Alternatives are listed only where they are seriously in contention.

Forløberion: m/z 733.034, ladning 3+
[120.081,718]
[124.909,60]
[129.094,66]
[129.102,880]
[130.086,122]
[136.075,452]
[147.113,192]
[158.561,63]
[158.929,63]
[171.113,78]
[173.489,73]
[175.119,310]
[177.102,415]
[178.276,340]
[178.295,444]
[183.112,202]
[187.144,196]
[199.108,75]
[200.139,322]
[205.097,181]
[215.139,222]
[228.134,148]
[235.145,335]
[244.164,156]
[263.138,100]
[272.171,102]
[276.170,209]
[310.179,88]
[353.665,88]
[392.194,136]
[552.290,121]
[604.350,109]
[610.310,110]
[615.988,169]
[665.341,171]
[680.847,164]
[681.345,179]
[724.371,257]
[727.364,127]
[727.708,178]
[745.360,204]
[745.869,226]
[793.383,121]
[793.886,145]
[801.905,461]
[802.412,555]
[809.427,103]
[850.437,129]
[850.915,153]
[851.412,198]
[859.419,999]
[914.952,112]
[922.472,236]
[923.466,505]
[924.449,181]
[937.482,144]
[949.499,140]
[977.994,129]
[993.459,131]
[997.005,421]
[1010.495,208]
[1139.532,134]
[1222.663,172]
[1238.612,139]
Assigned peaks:
| m/z | ion |
|---|---|
| 120.081 | imm(F) |
| 175.119 | y1 |
| 177.102 | a2 |
| 205.097 | b2 |
| 552.290 | y8^2 |
| 680.847 | y10^2 |
| 681.345 | y10^2 isotope |
| 727.364 | p-17^3 |
| 745.360 | y11^2 |
| 793.383 | y12-17^2 |
| 793.886 | y12-17^2 isotope |
| 801.905 | y12^2 |
| 802.412 | y12^2 isotope |
| 850.915 | y13-17^2 |
| 851.412 | y13-17^2 isotope |
| 859.419 | y13^2 |
| 914.952 | y14-17^2 |
| 923.466 | y14^2 |
| 997.005 | y15^2 |
Peptide candidates:
1) GFFKDLEQELHQHQERR - confident, 99%
PTMs: none
Molecular formula: C96H145N31O29
Backbone bonds with an ion: 8 of 16
Species: Mus musculus
Another precursor seems to contribute: QVVEGGYEVLNMK [z=2] - y1 147.113, b2 228.134, y3 392.194, y5 604.350, y9 1010.495, y10 1139.532, y11 1238.612

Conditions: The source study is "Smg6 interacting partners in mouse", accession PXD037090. The biological material was derived from Mus musculus. Sample conditions: material: chromatoid body from testis; genotype: control (Smg6 floxed, Ngn3-Cre negative); extract: DDX4 immunoprecipitation (chromatoid body isolation). The digesting enzyme was trypsin. Spectra were recorded on LTQ Orbitrap Elite using HCD fragmentation.